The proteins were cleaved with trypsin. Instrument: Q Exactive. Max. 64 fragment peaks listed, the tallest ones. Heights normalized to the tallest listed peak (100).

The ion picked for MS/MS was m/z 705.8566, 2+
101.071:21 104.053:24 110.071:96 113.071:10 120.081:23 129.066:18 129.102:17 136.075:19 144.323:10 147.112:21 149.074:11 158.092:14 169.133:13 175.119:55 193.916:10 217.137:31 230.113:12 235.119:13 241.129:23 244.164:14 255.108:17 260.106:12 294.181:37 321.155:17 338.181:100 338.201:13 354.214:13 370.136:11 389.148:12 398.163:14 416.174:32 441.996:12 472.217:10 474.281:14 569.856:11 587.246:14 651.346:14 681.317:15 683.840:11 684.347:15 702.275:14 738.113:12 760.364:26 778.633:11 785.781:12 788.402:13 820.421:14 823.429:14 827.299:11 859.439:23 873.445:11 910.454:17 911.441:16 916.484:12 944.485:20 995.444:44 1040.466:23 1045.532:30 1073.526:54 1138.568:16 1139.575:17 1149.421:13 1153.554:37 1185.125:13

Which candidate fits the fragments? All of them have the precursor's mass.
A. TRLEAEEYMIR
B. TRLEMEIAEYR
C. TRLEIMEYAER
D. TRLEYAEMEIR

Option B. Tally of matched b and y ions: 4 for A, 9 for B, 5 for C and 4 for D.

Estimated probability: 99%
Ion assignments:
| m/z | ion |
|---|---|
| 175.119 | y1+ |
| 338.181 | y2+ |
| 651.346 | y5+ |
| 1040.466 | y8+ |
| 1153.554 | y9+ |
| 760.364 | b6+ |
| 873.445 | b7+ |
| 944.485 | b8+ |
| 1073.526 | b9+ |
| 158.092 | y1-NH3+ |
| 321.155 | y2-NH3+ |
| 241.129 | b2-NH3+ |
| 354.214 | b3-NH3+ |
| 916.484 | a8+ |
| 1045.532 | a9+ |
| 104.053 | immonium M |
| 136.075 | immonium Y |